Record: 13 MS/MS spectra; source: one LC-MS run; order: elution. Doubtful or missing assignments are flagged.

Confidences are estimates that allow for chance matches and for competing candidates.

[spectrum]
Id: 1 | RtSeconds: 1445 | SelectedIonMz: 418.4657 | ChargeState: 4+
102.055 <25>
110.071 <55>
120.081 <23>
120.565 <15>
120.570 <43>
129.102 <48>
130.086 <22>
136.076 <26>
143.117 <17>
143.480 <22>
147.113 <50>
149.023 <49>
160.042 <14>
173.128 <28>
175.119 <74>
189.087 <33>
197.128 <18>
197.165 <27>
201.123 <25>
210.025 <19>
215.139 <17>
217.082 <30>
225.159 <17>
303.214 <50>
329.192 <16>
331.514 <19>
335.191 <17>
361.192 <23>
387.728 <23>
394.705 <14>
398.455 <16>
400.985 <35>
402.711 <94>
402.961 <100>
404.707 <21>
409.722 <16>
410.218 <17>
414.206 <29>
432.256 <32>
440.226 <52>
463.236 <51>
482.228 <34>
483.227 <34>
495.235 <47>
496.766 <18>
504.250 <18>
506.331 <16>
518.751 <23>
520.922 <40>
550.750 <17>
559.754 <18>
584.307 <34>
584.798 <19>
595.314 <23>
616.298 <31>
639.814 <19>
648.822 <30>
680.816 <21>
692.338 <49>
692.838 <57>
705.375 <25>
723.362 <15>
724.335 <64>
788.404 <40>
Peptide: not identified

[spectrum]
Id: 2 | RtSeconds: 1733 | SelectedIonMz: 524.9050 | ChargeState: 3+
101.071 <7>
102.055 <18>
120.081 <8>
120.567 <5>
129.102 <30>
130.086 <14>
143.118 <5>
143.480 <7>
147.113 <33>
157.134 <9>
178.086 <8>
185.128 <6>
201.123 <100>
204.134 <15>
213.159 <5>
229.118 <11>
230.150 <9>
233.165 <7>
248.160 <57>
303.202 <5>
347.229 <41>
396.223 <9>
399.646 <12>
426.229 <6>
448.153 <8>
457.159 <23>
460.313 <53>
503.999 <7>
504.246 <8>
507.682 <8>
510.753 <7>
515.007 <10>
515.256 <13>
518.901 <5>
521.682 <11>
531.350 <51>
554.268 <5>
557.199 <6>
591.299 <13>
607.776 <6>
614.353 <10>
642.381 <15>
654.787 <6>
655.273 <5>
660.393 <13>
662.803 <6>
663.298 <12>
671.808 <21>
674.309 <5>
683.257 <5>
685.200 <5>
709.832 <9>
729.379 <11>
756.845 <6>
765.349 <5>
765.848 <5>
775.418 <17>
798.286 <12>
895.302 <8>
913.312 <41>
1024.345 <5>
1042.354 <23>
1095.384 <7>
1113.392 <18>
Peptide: DIQSQSDDEALVTK with an aluminium ion in place of three protons (+23.958 Da); the site is not settled (0.90)
Source protein: Mitotic chromosome and X-chromosome-associated protein mix-1 (mix-1, Q09591) | Residues: 361-374
Peak labels: 147.113 (y1 +K), 248.160 (y2 +T), 347.229 (y3 +V), 460.313 (y4 +L), 531.350 (y5 +A), 660.393 (y6 +E), 775.418 (y7 +D), 683.257 (b6), 798.286 (b7 +D), 913.312 (b8 +D), 1042.354 (b9 +E), 1113.392 (b10 +A), 129.102 (y1-H2O), 130.086 (y1-NH3), 230.150 (y2-H2O), 642.381 (y6-H2O), 895.302 (b8-H2O), 1024.345 (b9-H2O), 1095.384 (b10-H2O), 518.901 (p-H2O^3+), 157.134 (AL-CO internal), 185.128 (AL internal), 201.123 (VT internal), 213.159 (LV internal), 101.071 (Q immonium), 102.055 (E immonium)

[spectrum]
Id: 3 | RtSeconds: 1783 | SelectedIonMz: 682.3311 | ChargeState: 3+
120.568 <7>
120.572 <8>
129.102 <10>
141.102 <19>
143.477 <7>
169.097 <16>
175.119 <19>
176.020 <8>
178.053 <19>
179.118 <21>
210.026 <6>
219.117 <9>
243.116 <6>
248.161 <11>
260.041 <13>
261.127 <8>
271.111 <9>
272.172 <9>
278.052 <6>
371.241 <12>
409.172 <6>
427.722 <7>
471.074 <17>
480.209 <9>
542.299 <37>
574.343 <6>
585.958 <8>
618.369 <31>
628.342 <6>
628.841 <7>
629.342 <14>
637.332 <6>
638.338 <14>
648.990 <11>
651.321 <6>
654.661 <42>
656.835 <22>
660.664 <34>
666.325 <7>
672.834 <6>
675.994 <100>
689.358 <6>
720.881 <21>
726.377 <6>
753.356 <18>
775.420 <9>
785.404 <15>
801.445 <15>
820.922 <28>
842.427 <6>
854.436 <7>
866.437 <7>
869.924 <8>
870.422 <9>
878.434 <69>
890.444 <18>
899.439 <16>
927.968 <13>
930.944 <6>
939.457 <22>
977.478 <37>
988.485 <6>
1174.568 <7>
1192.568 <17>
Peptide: unidentified

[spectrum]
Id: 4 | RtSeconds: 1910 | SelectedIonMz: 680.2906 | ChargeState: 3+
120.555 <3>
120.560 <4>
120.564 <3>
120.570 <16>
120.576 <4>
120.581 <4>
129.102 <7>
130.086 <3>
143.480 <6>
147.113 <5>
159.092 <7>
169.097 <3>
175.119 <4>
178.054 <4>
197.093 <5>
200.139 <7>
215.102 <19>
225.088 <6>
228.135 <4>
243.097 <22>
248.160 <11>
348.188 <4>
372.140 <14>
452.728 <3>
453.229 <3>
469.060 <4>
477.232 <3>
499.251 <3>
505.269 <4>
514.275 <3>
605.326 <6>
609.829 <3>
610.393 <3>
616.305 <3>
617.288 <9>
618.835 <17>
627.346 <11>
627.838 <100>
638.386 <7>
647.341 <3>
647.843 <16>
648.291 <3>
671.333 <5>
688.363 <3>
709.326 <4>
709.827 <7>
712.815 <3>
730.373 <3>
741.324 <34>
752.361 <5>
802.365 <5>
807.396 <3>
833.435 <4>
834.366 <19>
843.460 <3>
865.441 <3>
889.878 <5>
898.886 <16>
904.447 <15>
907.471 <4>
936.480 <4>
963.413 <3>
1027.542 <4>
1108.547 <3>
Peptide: [Acetyl]-AEEWGEDDEAIM[Oxidation]KNDTK (0.85); alternatively anything else (0.15)
Precursor mass error: +1.3 ppm | Source protein: Condensin complex subunit dpy-26 (dpy-26, G5EGE9) | Residues: 505-521 | Order not fixed by the main ion series: D7-E9, N14-D15
Peak labels: 147.113 (y1 +K), 248.160 (y2 +T), 477.232 (y4 +ND), 605.326 (y5 +K), 752.361 (y6 +M[Oxidation]), 865.441 (y7 +I), 936.480 (y8 +A), 648.291 (y11^2+ +DDE), 712.815 (y12^2+ +E), 741.324 (y13^2+ +G), 834.366 (y14^2+ +W), 898.886 (y15^2+ +E), 963.413 (y16^2+ +E), 243.097 (b2 +[Acetyl]-AE), 372.140 (b3 +E), 129.102 (y1-H2O), 130.086 (y1-NH3), 688.363 (y6-CH4SO), 709.326 (y13-CH4SO^2+), 802.365 (y14-CH4SO^2+), 889.878 (y15-H2O^2+), 225.088 (b2-H2O), 215.102 (a2), 159.092 (W immonium)

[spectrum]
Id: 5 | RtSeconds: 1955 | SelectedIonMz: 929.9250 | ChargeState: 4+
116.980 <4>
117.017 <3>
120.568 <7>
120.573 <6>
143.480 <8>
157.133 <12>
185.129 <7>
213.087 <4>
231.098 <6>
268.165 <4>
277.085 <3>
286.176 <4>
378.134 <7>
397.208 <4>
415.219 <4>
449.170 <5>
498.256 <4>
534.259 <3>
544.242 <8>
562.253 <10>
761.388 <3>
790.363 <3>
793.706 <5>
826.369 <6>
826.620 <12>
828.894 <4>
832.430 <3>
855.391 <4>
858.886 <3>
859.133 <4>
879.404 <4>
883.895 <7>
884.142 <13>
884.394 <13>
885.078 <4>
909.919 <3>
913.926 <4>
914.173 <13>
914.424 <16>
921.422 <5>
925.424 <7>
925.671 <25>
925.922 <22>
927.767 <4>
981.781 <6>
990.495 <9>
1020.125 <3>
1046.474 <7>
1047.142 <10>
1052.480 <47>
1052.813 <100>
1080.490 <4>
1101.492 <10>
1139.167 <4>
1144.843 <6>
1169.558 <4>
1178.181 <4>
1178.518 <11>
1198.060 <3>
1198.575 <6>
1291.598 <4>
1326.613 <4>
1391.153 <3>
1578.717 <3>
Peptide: ALTEM[Oxidation]PDYQAADERPNNQP[Oxidation]TTSTYGTANTENRK (0.30); alternatively anything else (0.70)
Peak labels: 761.388 (y6), 832.430 (y7 +A), 990.495 (y9 +GT), 828.894 (y15^2+), 1198.060 (y21^2+), 1326.613 (y24^2+ +AAD), 981.781 (y26^3+ +YQ), 1020.125 (y27^3+ +D), 1052.480 (y28^3+ +P), 1101.492 (y29^3+ +M[Oxidation]), 1178.181 (y31^3+ +TE), 883.895 (y31^4+), 185.129 (b2 +AL), 286.176 (b3 +T), 415.219 (b4 +E), 562.253 (b5 +M[Oxidation]), 268.165 (b3-H2O), 397.208 (b4-H2O), 498.256 (b5-CH4SO), 544.242 (b5-H2O), 157.133 (a2), 534.259 (a5), 913.926 (p-CH4SO^4+), 925.424 (p-H2O^4+), 925.671 (p-NH3^4+), 378.134 (TEM[Oxidation] internal), 884.142 (y31^4+ iso1), 884.394 (y31^4+ iso2), 914.173 (p-CH4SO^4+ iso1), 914.424 (p-CH4SO^4+ iso2), 925.922 (p-NH3^4+ iso1), 1052.813 (y28^3+ iso1), 1178.518 (y31^3+ iso1)

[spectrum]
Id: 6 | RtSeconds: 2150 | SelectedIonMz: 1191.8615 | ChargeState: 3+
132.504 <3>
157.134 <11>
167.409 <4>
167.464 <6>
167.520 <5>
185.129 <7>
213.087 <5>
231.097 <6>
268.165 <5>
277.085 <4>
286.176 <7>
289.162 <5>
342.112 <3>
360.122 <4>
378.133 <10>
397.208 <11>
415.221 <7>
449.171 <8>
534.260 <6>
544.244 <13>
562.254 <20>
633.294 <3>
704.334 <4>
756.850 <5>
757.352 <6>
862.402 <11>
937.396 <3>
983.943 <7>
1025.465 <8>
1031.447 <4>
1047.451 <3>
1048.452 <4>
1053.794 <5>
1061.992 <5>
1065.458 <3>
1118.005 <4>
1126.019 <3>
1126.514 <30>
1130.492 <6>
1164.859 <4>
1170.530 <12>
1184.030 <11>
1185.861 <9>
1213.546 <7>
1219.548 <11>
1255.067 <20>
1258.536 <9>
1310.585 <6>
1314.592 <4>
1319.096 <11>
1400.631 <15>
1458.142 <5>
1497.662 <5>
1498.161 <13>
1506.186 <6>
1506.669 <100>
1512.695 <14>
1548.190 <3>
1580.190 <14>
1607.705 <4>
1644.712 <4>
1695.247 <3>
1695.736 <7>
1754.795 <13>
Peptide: ALTEM[Oxidation]PDYQAADERPN[Deamidated]NQPTTSTYGTANTENR (0.75); alternatively ALTEM[Oxidation]PDYQAADERPNNQ[Deamidated]PTTSTYGTANTENR (0.15); alternatively ALTEM[Oxidation]PDYQAADERPNN[Deamidated]QPTTSTYGTANTENR (0.10)
Source protein: Condensin complex subunit dpy-26 (dpy-26, G5EGE9) | Residues: 1091-1122
Peak labels (top candidate): 289.162 (y2 +NR), 633.294 (y5 +NTE), 704.334 (y6 +A), 862.402 (y8 +GT), 1025.465 (y9 +Y), 1126.514 (y10 +T), 1213.546 (y11 +S), 1314.592 (y12 +T), 1512.695 (y14 +PT), 756.850 (y14^2+), 1754.795 (y16 +NQ), 983.943 (y18^2+ +PN[Deamidated]), 1061.992 (y19^2+ +R), 1184.030 (y21^2+ +DE), 1219.548 (y22^2+ +A), 1255.067 (y23^2+ +A), 1319.096 (y24^2+ +Q), 1400.631 (y25^2+ +Y), 1458.142 (y26^2+ +D), 1506.669 (y27^2+ +P), 1580.190 (y28^2+ +M[Oxidation]), 1644.712 (y29^2+ +E), 185.129 (b2 +AL), 286.176 (b3 +T), 415.221 (b4 +E), 562.254 (b5 +M[Oxidation]), 937.396 (b8 +PDY), 1065.458 (b9 +Q), 1607.705 (b14), 1031.447 (b18^2+), 1130.492 (b20^2+ +PT), 1118.005 (y20-NH3^2+), 1310.585 (y24-NH3^2+), 1497.662 (y27-H2O^2+), 1498.161 (y27-NH3^2+), 1548.190 (y28-CH4SO^2+), 268.165 (b3-H2O), 397.208 (b4-H2O), 544.244 (b5-H2O), 1047.451 (b9-H2O), 157.134 (a2), 534.260 (a5), 1170.530 (p-CH4SO^3+), 1185.861 (p-H2O^3+), 213.087 (PD internal), 231.097 (TE internal), 277.085 (EM[Oxidation] internal), 360.122 (M[Oxidation]PD internal), 378.133 (TEM[Oxidation] internal), 757.352 (y14^2+ iso1), 1048.452 (b9-H2O iso1)

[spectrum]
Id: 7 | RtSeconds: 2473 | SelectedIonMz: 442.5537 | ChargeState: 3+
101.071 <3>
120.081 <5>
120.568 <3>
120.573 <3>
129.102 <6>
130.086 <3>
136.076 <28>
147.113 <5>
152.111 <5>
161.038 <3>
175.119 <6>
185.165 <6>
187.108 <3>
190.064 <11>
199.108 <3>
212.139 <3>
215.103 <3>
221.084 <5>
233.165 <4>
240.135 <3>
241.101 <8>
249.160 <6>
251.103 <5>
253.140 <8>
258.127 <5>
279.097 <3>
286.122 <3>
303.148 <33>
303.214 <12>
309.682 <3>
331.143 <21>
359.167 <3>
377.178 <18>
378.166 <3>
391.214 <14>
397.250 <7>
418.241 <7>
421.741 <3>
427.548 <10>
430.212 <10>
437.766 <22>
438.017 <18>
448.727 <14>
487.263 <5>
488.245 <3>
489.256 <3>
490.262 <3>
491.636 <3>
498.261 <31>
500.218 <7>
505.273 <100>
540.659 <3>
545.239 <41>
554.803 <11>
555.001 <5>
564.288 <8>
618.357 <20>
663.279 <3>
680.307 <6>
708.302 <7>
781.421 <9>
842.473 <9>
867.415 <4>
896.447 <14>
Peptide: [Carbamidomethyl]-C[Carbamidomethyl]LVDYISDRK (0.75); alternatively anything else (0.25)
Peak labels: 147.113 (y1 +K), 303.214 (y2 +R), 152.111 (y2^2+), 418.241 (y3 +D), 505.273 (y4 +S), 253.140 (y4^2+), 618.357 (y5 +I), 309.682 (y5^2+), 781.421 (y6 +Y), 391.214 (y6^2+), 896.447 (y7 +D), 448.727 (y7^2+), 498.261 (y8^2+ +V), 554.803 (y9^2+ +L), 331.143 (b2 +[Carbamidomethyl]-C[Carbamidomethyl]L), 430.212 (b3 +V), 545.239 (b4 +D), 708.302 (b5 +Y), 129.102 (y1-H2O), 130.086 (y1-NH3), 487.263 (y4-H2O), 488.245 (y4-NH3), 489.256 (y8-H2O^2+), 190.064 (a1), 303.148 (a2), 680.307 (a5), 187.108 (VD-CO internal), 215.103 (VD internal), 251.103 (DY-CO internal), 279.097 (DY internal), 359.167 (SDR internal), 378.166 (VDY internal), 136.076 (Y immonium)

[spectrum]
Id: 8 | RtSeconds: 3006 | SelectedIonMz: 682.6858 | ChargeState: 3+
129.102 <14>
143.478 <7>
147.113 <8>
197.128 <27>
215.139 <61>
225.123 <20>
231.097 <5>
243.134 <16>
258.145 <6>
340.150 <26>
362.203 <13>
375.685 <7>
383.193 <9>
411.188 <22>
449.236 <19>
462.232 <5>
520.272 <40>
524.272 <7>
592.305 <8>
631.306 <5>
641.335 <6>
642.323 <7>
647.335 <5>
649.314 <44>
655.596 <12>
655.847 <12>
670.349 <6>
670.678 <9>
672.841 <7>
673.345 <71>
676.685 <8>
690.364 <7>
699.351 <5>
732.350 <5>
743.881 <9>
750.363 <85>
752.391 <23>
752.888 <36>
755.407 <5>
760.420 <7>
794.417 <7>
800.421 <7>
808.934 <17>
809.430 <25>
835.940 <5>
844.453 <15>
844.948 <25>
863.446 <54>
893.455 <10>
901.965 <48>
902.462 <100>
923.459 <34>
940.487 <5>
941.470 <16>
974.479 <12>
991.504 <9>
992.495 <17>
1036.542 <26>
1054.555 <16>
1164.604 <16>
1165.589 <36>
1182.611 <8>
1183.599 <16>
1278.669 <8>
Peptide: ELDALNRELQ[Deamidated]LTEASSQK (0.75); alternatively ELDALNRELQLTEASSQK selected as M+1 (0.25)
Source protein: Mitotic chromosome and X-chromosome-associated protein mix-1 (mix-1, Q09591) | Residues: 709-726
Peak labels (top candidate): 147.113 (y1 +K), 362.203 (y3 +SQ), 449.236 (y4 +S), 225.123 (y4^2+), 520.272 (y5 +A), 649.314 (y6 +E), 750.363 (y7 +T), 375.685 (y7^2+), 863.446 (y8 +L), 992.495 (y9 +Q[Deamidated]), 752.888 (y13^2+), 809.430 (y14^2+ +L), 844.948 (y15^2+ +A), 902.462 (y16^2+ +D), 243.134 (b2 +EL), 941.470 (b8), 1054.555 (b9 +L), 1183.599 (b10 +Q[Deamidated]), 592.305 (b10^2+), 129.102 (y1-H2O), 258.145 (y2-NH3), 631.306 (y6-H2O), 732.350 (y7-H2O), 974.479 (y9-H2O), 743.881 (y13-H2O^2+), 800.421 (y14-H2O^2+), 835.940 (y15-H2O^2+), 893.455 (y16-H2O^2+), 340.150 (b3-H2O), 411.188 (b4-H2O), 524.272 (b5-H2O), 794.417 (b7-H2O), 923.459 (b8-H2O), 462.232 (b8-H2O^2+), 1036.542 (b9-H2O), 1165.589 (b10-H2O), 1278.669 (b11-H2O), 690.364 (b12-H2O^2+), 215.139 (a2), 676.685 (p-H2O^3+), 231.097 (TE internal)

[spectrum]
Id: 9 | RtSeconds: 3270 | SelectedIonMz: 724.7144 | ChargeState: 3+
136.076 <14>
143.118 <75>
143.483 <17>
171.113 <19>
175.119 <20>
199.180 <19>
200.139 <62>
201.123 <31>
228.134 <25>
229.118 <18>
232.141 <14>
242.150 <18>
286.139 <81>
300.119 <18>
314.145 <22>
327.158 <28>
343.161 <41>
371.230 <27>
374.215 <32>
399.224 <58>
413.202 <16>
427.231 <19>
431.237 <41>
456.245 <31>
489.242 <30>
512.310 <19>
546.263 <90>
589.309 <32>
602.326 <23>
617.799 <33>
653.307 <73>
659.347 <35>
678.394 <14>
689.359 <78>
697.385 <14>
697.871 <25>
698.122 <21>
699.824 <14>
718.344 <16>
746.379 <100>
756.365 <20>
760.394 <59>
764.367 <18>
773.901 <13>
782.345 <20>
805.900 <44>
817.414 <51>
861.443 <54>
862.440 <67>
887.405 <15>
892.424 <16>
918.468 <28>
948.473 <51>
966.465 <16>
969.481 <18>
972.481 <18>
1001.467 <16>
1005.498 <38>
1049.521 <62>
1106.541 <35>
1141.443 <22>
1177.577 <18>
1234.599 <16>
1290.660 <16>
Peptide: GIDIINAQLQTSTASID[Carbamidomethyl]AQR (0.55); alternatively anything else (0.45)
Peak labels: 175.119 (y1 +R), 374.215 (y3 +AQ), 546.263 (y4 +D[Carbamidomethyl]), 659.347 (y5 +I), 746.379 (y6 +S), 817.414 (y7 +A), 918.468 (y8 +T), 1005.498 (y9 +S), 1106.541 (y10 +T), 1234.599 (y11 +Q), 617.799 (y11^2+), 773.901 (y14^2+ +AQL), 171.113 (b2 +GI), 286.139 (b3 +D), 399.224 (b4 +I), 512.310 (b5 +I), 697.385 (b7 +NA), 143.118 (a2), 371.230 (a4), 314.145 (NAQ internal), 427.231 (INAQ internal), 456.245 (DIIN internal)

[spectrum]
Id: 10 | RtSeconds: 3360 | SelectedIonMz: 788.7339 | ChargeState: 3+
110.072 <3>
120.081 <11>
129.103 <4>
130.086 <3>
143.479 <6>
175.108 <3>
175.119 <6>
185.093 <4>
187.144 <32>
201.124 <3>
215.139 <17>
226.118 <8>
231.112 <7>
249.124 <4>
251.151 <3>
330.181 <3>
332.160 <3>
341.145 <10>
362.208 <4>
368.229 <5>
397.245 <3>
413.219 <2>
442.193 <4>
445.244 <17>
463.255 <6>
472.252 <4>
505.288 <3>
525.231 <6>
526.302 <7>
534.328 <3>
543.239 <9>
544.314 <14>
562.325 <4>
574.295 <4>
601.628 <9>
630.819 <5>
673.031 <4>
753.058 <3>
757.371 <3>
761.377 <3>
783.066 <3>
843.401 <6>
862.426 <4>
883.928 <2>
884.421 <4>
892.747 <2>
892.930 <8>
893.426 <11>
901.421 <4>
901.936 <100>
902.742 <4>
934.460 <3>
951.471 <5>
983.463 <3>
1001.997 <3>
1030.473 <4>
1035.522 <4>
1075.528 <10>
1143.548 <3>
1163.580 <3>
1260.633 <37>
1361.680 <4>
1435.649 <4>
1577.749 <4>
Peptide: TIFTVPQDTTPGATSNDLHHLV (0.99)
Precursor mass error: +1.7 ppm | Source protein: Condensin complex subunit 1 (dpy-28, Q9U2M1) | Residues: 1085-1106 | Order not fixed by the main ion series: T1-I2, P6-Q7, D8-T9, G12-A13, T14-L18, H20-V22
Peak labels: 368.229 (y3 +HLV), 505.288 (y4 +H), 1035.522 (y9), 1163.580 (y11 +GA), 1260.633 (y12 +P), 630.819 (y12^2+), 1361.680 (y13 +T), 1577.749 (y15 +DT), 901.936 (y17^2+ +PQ), 951.471 (y18^2+ +V), 1001.997 (y19^2+ +T), 1075.528 (y20^2+ +F), 215.139 (b2 +TI), 362.208 (b3 +F), 463.255 (b4 +T), 562.325 (b5 +V), 892.930 (y17-H2O^2+), 893.426 (y17-NH3^2+), 445.244 (b4-H2O), 544.314 (b5-H2O), 187.144 (a2), 534.328 (a5), 201.124 (TV internal), 226.118 (PQ internal), 231.112 (FT-H2O internal), 249.124 (FT internal), 251.151 (LH internal), 341.145 (PQD internal), 442.193 (PQDT internal), 543.239 (PQDTT internal), 110.072 (H immonium), 120.081 (F immonium)

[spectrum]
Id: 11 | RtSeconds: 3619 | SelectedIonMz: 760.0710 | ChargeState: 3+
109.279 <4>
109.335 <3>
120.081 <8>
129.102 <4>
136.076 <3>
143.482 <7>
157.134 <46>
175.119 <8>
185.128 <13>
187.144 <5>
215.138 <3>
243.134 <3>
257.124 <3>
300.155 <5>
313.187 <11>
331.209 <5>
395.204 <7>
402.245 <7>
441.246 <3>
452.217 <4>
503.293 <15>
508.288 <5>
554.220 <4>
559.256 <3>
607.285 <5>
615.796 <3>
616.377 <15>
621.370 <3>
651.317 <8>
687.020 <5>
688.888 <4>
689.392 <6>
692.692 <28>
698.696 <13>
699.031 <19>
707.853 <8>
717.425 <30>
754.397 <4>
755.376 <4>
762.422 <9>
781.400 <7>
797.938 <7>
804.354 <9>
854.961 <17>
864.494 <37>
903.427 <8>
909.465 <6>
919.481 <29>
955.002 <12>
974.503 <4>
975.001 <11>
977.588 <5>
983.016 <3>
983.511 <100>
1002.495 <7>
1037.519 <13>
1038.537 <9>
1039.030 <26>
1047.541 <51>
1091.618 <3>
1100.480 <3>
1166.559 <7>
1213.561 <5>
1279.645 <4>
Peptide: AIQGAENAFRQ[Deamidated]NLFTLTAGVR (0.80); alternatively AIQGAENAFRQN[Deamidated]LFTLTAGVR (0.20)
Source protein: Condensin complex subunit 1 (dpy-28, Q9U2M1) | Residues: 532-552
Peak labels (top candidate): 175.119 (y1 +R), 331.209 (y3 +GV), 402.245 (y4 +A), 503.293 (y5 +T), 616.377 (y6 +L), 717.425 (y7 +T), 864.494 (y8 +F), 1091.618 (y10 +NL), 688.888 (y12^2+ +RQ[Deamidated]), 762.422 (y13^2+ +F), 797.938 (y14^2+ +A), 854.961 (y15^2+ +N), 919.481 (y16^2+ +E), 955.002 (y17^2+ +A), 983.511 (y18^2+ +G), 1047.541 (y19^2+ +Q), 698.696 (y19^3+), 185.128 (b2 +AI), 313.187 (b3 +Q), 441.246 (b5 +GA), 651.317 (b12^2+), 707.853 (b13^2+ +L), 974.503 (b18^2+), 975.001 (y18-NH3^2+), 1038.537 (y19-H2O^2+), 1039.030 (y19-NH3^2+), 157.134 (a2), 754.397 (p-NH3^3+), 187.144 (TL-CO internal), 215.138 (TL internal), 257.124 (QGA internal), 120.081 (F immonium), 689.392 (y12^2+ iso1), 699.031 (y19^3+ iso1)

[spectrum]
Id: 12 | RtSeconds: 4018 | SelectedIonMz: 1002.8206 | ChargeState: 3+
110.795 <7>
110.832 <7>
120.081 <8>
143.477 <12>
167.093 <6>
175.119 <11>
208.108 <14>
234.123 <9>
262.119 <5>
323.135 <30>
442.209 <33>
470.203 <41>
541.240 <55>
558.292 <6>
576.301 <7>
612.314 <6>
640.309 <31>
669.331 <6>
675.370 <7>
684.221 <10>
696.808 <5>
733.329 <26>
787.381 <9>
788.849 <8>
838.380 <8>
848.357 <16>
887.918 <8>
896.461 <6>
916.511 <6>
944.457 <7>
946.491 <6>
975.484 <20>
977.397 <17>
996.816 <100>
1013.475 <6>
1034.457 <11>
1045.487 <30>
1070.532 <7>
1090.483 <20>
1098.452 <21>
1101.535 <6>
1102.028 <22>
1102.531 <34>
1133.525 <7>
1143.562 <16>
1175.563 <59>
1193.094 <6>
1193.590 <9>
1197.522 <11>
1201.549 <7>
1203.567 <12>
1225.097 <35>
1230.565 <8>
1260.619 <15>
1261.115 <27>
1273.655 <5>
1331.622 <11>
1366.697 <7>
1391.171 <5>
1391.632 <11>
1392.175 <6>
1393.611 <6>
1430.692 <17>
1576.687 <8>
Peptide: QPNFAVFLSDIVVNAH[Carbamidomethyl]VSGEC[Carbamidomethyl]ETM[Oxidation]LR (0.70); alternatively anything else (0.30)
Peak labels: 175.119 (y1 +R), 1098.452 (y9), 1197.522 (y10 +V), 1576.687 (y13 +NAH[Carbamidomethyl]), 788.849 (y13^2+), 838.380 (y14^2+ +V), 887.918 (y15^2+ +V), 944.457 (y16^2+ +I), 1045.487 (y18^2+ +SD), 1102.028 (y19^2+ +L), 1175.563 (y20^2+ +F), 1225.097 (y21^2+ +V), 1260.619 (y22^2+ +A), 1391.171 (y24^2+ +NF), 1034.457 (y9-CH4SO), 1133.525 (y10-CH4SO), 1143.562 (y20-CH4SO^2+), 1193.094 (y21-CH4SO^2+), 1430.692 (y25-H2O^2+), 208.108 (b2-H2O), 323.135 (b3-NH3), 470.203 (b4-NH3), 541.240 (b5-NH3), 640.309 (b6-NH3), 787.381 (b7-NH3), 1101.535 (b10-H2O), 1102.531 (b10-NH3), 896.461 (b16-H2O^2+), 946.491 (b17-NH3^2+), 996.816 (p-H2O^3+), 234.123 (NF-CO internal), 262.119 (NF internal), 120.081 (F immonium), 1193.590 (y21-CH4SO^2+ iso1), 1261.115 (y22^2+ iso1)

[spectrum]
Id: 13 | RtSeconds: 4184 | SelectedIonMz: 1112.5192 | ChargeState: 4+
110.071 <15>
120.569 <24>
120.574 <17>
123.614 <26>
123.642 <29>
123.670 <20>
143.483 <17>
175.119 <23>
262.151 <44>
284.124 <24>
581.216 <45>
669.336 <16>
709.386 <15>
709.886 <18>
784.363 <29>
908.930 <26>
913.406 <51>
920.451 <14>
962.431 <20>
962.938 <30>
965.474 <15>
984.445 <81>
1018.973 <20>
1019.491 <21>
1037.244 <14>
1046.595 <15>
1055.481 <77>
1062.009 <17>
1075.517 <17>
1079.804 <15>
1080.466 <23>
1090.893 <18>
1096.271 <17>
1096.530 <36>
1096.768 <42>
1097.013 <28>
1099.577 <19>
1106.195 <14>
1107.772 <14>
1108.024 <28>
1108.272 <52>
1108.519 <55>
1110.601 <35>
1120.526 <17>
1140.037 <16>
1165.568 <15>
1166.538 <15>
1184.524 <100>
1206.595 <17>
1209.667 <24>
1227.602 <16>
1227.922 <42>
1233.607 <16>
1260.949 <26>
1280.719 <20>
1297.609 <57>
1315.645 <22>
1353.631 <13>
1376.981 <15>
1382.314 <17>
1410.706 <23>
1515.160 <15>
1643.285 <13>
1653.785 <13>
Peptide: DSVSDYVADYFEKN[Deamidated]ESGEDHSVDVELVHAVSM[Oxidation]FVILTQR (0.50); alternatively DSVSDYVADYFEKNESGEDHSVDVELVHAVSM[Oxidation]FVILTQR selected as M+1 (0.15); alternatively anything else (0.35)
Peak labels (top candidate): 175.119 (y1 +R), 1110.601 (y9), 1209.667 (y10 +V), 1280.719 (y11 +A), 709.386 (y12^2+ +H), 1019.491 (y27^3+), 1227.922 (y32^3+), 1260.949 (y33^3+ +V), 1353.631 (y35^3+ +DY), 1037.244 (y36^4+ +S), 1062.009 (y37^4+ +V), 1382.314 (b37^3+), 1046.595 (y9-CH4SO), 284.124 (b3-H2O), 1096.530 (p-CH4SO^4+), 1108.024 (p-H2O^4+), 1108.272 (p-NH3^4+), 110.071 (H immonium), 709.886 (y12^2+ iso1), 1108.519 (p-NH3^4+ iso1)

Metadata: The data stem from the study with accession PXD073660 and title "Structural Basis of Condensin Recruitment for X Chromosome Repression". Sample origin: Caenorhabditis elegans. Recorded for this sample: treatment: BS3 cross-linking; dose: 0.5 mM BS3; extract: in-gel trypsin digest of cross-linked bands. Digest: trypsin. The spectra were recorded on Orbitrap Ascend.